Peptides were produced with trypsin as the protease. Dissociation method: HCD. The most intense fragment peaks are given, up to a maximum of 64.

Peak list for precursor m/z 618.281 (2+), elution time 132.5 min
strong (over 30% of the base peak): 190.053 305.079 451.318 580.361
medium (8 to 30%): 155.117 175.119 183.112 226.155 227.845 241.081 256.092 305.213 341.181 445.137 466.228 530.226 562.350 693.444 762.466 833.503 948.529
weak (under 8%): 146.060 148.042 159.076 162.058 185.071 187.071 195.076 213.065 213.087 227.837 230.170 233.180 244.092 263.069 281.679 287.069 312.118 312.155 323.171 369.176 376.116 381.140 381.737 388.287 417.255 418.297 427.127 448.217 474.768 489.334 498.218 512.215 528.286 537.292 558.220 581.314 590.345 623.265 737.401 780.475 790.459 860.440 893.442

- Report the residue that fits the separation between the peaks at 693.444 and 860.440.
  A gap of 166.996 fits serine (S) with phosphorylation, residue mass 166.998.

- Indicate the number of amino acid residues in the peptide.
  Residues: 7.

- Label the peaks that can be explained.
  159.076 -> internal-DA-CO | 162.058 -> a_1 | 187.071 -> internal-DA | 190.053 -> b_1 | 241.081 -> b_2-CH4SO | 287.069 -> b_2-H2O | 305.079 -> b_2 | 305.213 -> tag ion | 312.118 -> b_3-CH4SO | 376.116 -> b_3 | 381.737 -> y_4-H3PO4++ | 417.255 -> y_5-H3PO4++ | 445.137 -> b_4-H3PO4 | 451.318 -> y_1 | 474.768 -> y_6-H3PO4++ | 558.220 -> b_5-H3PO4 | 562.350 -> y_2-H2O | 580.361 -> y_2 | 693.444 -> y_3 | 762.466 -> y_4-H3PO4 | 833.503 -> y_5-H3PO4 | 860.440 -> y_4 | 948.529 -> y_6-H3PO4

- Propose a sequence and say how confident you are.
  (ac)-M(ox)DAS(ph)LEK(tmtpro), probability 99%

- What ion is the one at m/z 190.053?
  m/z 190.053 corresponds to b_1, i.e. the first residue (M), charge 1+.

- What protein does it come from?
  Pyridoxal-dependent decarboxylase domain-containing protein 1 (PDXDC1, Q6P996), residues 1 to 7; the same sequence is also encoded elsewhere (other genes: 1).

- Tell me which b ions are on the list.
  b1, b2 and b3.